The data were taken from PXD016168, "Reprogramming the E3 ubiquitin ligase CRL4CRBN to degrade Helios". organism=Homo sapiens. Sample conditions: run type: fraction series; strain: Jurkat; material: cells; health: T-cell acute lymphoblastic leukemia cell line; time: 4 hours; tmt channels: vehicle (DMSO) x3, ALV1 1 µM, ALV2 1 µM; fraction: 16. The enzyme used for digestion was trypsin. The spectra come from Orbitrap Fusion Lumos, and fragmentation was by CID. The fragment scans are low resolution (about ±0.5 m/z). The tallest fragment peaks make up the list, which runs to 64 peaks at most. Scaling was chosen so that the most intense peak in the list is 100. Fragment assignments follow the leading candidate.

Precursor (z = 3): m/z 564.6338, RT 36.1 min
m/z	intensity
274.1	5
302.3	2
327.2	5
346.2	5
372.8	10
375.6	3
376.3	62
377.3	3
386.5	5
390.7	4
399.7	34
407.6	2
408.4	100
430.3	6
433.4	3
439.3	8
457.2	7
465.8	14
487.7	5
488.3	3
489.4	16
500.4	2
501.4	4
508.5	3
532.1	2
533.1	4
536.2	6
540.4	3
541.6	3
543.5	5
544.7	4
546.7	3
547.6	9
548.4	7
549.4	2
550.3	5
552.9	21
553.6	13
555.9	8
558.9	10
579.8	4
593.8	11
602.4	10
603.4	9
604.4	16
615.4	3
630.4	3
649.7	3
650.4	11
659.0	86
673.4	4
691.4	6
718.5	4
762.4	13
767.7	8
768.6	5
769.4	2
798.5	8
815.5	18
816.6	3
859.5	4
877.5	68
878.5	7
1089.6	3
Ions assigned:
y1 +K[TMT6plex]: 376.3
y2 +L: 489.4
y3 +N: 603.4
y4 +D: 718.5
y5 +P: 815.5
y5++: 408.4
y6++ +D: 465.8
y7++ +A: 501.4
b4: 604.4
b5 +S: 691.4
b6 +A: 762.4
b7 +D: 877.5
b7++: 439.3
b9 +PD: 1089.6
b10++ +N: 602.4
b11++ +L: 659.0
y5-NH3: 798.5
b6-H2O++: 372.8
b10-H2O++ or b10-NH3++: 593.8
prec-H2O+++: 558.9
y1 iso1: 377.3
y5 iso1: 816.6
b7 iso1: 878.5
Likeliest peptide: [TMT6plex]-TDSASADPDNLK[TMT6plex]
Probability: 99%
PTMs: a TMT 6/10/11-plex tag on the N-terminus and a TMT 6/10/11-plex tag on K12
Calculated mass: 1690.8779 Da
Explained intensity: 67%
Bonds covered: 8 of 11
Source protein: Serine/threonine-protein kinase SMG1 (SMG1, Q96Q15)
Species: Homo sapiens